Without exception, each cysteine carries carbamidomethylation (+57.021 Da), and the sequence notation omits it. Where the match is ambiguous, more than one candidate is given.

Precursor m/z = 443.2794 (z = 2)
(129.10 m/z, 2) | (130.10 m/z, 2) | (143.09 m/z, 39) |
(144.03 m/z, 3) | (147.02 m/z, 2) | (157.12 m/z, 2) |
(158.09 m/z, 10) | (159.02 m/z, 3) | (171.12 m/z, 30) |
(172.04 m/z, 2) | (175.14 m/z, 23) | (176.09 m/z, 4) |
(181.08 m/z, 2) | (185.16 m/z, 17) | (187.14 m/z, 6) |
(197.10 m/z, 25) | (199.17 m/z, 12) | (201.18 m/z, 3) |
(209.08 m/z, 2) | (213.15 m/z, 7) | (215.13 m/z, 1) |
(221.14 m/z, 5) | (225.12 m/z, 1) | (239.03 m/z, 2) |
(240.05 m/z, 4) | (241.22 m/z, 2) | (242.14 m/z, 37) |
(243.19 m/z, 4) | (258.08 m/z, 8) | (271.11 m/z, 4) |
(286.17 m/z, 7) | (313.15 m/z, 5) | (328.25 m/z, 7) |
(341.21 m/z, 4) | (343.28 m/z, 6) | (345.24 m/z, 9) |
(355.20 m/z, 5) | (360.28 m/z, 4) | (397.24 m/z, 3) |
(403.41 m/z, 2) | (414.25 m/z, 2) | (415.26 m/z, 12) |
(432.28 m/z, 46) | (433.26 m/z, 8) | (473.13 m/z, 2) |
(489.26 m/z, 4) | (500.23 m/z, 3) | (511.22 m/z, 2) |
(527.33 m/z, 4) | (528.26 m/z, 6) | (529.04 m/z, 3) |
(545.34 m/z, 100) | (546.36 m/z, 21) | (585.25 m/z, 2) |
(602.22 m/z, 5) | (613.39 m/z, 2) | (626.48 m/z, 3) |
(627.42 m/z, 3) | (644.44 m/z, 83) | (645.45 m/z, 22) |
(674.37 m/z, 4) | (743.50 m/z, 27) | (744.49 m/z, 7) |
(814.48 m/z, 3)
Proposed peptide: AAVVLSGLR (prob. 0.99)
Modifications: none; Formula: C39H72N12O11; Theoretical neutral mass: 884.5444 Da; Mass error: -0.1 ppm; Explained intensity: 68%; Residues whose order the peaks leave open: G7-L8
Labelled peaks: 143.09 b2, 157.12 y1-H2O, 158.09 y1-NH3, 175.14 y1, 242.14 b3, 328.25 y3-NH3, 341.21 b4, 345.24 y3, 414.25 y4-H2O, 415.26 y4-NH3, 432.28 y4, 433.26 y4 M+1, 527.33 y5-H2O, 545.34 y5, 546.36 y5 M+1, 626.48 y6-H2O, 644.44 y6, 645.45 y6 M+1, 743.50 y7, 744.49 y7 M+1, 814.48 y8

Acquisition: The material is from Mycolicibacterium smegmatis. Experimental condition: material: whole cells; medium: Middlebrook 7H9; time: mid-exponential phase (OD600 0.8); genotype: nagA deletion mutant. Proteins were subjected to digestion with trypsin. MS used: Orbitrap Fusion. The fragment scans are low resolution (about ±0.5 m/z).